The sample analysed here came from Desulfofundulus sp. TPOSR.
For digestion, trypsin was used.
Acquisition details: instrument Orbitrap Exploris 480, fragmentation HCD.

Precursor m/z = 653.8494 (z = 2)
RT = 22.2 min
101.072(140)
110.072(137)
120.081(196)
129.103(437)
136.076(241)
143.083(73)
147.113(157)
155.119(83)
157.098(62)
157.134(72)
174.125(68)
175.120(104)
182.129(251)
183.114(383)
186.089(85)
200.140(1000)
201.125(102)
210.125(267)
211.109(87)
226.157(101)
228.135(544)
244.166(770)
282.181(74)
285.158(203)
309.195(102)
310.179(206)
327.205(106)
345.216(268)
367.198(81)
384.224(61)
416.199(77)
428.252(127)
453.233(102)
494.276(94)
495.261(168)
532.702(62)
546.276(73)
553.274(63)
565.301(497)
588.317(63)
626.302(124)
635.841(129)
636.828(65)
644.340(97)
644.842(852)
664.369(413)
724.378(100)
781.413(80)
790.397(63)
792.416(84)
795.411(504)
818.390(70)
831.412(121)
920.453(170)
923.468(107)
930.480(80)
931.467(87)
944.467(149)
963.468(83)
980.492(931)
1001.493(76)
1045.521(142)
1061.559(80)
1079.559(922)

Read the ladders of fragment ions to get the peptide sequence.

The precursor at m/z 653.8494, charge 2+, has a neutral mass of 1305.684 Da.

y ions, from the C-terminus, starting at water plus a proton (19.018):
y1 147.113: +128.095 = K
y2 244.166: +97.053 = P
y3 345.216: +101.050 = T
y5 565.301: +220.085 = a mass that would fit G + Y
y6 664.369: +99.068 = V
y7 795.411: +131.042 = M
y8 923.468: +128.057 = Q
y9 980.492: +57.024 = G
y10 1079.559: +99.067 = V
Mass difference, last y ion to MH+: 227.13 = a mass that would fit A + R, or L/I + N, or Q + V

b-ion series, N-terminus onward, starting at 1.007 (a proton):
b2 228.135: +227.128 = a mass that would fit A + R, or L/I + N, or Q + V
b3 327.205: +99.070 = V
b4 384.224: +57.019 = G

Reading, N- to C-terminus: [227.128]VGQMV[220.085]TPK (unresolved stretches are given as masses).

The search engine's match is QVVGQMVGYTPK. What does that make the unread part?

Gap 227.128 -> QV (227.127)
Gap 220.085 -> GY (220.085)
The whole peptide comes to 1305.675 Da, against 1305.684 measured.

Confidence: 99%
Assigned peaks: 200.14 is a(2)+, 980.49 is y(9)+, 1079.56 is y(10)+, 644.84 is precursor-H2O++, 244.17 is y(2)+, 228.14 is b(2)+, 795.41 is y(7)+, 565.30 is y(5)+, 129.10 is y(1)-H2O+, 664.37 is y(6)+, 345.22 is y(3)+, 210.13 is b(2)-H2O+, 136.08 is imm(Y), 310.18 is b(3)-NH3+, 285.16 is internal VGQ, 495.26 is b(5)-NH3+, 147.11 is y(1)+, 944.47 is b(9)-H2O+, 1045.52 is b(10)-H2O+, 101.07 is a(1)+, 626.30 is b(6)-NH3+, 923.47 is y(8)+, 327.21 is b(3)+, 309.20 is b(3)-H2O+, 453.23 is y(8)-H2O++, 226.16 is y(2)-H2O+, 724.38 is b(7)-H2O+, 494.28 is b(5)-H2O+, 211.11 is b(2)-NH3+, 186.09 is internal GQ, 963.47 is y(9)-NH3+, 367.20 is b(4)-NH3+, 781.41 is b(8)-H2O+, 416.20 is internal VGQM, 157.10 is internal VG, 384.22 is b(4)+